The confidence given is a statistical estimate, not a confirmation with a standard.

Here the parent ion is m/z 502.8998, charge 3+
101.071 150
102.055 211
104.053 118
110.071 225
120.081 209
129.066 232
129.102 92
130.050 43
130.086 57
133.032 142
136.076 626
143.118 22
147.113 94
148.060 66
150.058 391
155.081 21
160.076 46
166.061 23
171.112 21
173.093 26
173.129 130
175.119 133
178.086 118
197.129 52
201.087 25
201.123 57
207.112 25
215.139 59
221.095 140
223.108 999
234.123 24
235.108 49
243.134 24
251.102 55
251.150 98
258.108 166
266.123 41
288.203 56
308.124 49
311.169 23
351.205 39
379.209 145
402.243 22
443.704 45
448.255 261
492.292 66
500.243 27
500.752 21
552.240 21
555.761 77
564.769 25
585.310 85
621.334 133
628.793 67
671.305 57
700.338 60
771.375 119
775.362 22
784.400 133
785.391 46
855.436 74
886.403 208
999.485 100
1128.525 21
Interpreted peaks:
147.113: y1
351.205: y3
448.255: y4
585.310: y5
700.338: y6
771.375: y7
886.403: y8
443.704: y8++
999.485: y9
500.243: y9++
1128.525: y10
564.769: y10++
628.793: y12++
251.102: b2
308.124: b3
129.102: y1-H2O
130.086: y1-NH3
555.761: y10-H2O++
223.108: a2
101.071: int(GA-CO)
129.066: int(GA)
155.081: int(PG)
173.093: int(AE-CO)
201.087: int(AE)
215.139: int(EL-CO)
243.134: int(EL)
258.108: int(GAE)
102.055: immonium E
110.071: immonium H
120.081: immonium F
136.076: immonium Y
Top hit: SYGAELDADHPGFK (confidence 99%)
PTMs: none
Precursor mass error: -0.7 ppm
Matched intensity: 64%
Source protein: Phenylalanine-4-hydroxylase (PAH, P00439)
Organism: Homo sapiens

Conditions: Source organism: Homo sapiens. Sample details: method: Q Exactive, LC-MS/MS. Fragmentation by HCD.